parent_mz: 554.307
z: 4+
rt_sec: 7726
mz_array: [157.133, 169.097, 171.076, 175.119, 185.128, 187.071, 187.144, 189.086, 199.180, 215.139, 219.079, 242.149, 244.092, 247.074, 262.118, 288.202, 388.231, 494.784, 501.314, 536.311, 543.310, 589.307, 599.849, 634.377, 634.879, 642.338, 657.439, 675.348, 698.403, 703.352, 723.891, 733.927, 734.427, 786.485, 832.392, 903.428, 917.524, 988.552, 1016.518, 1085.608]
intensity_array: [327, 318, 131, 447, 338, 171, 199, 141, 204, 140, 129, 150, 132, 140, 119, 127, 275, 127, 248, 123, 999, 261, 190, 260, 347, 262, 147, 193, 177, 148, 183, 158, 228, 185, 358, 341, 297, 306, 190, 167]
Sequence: RFGLDGGEALIPAMEQIIKR, probability 99%
Mods: none
Calculated monoisotopic mass: 2213.1991 Da
Explained intensity: 60%
Backbone bonds with an ion: 11 of 19
Taxon: Ruegeria pomeroyi
Neutral mass: 2213.199 Da
Order not fixed by the main ion series: R1-D5, Q16-K19
Explained peaks: y1 at 175.119, y5 at 657.439, y6 at 786.485, y7 at 917.524, y8 at 988.552, y8(2+) at 494.784, y9 at 1085.608, y9(2+) at 543.310, y10(2+) at 599.849, b5 at 589.307, b7 at 703.352, b8 at 832.392, b9 at 903.428, b10 at 1016.518, int AL-CO at 157.133, int PA at 169.097, int AL at 185.128, int GE at 187.071, int QI at 242.149, int GGE at 244.092

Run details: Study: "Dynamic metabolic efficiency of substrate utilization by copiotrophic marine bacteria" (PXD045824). The study's record names Alteromonas macleodii and Ruegeria pomeroyi DSS-3. Experimental condition: strain: DSS-3; material: cells; medium: glucose + acetate. Digestion enzyme: trypsin. Which instrument? Orbitrap Fusion.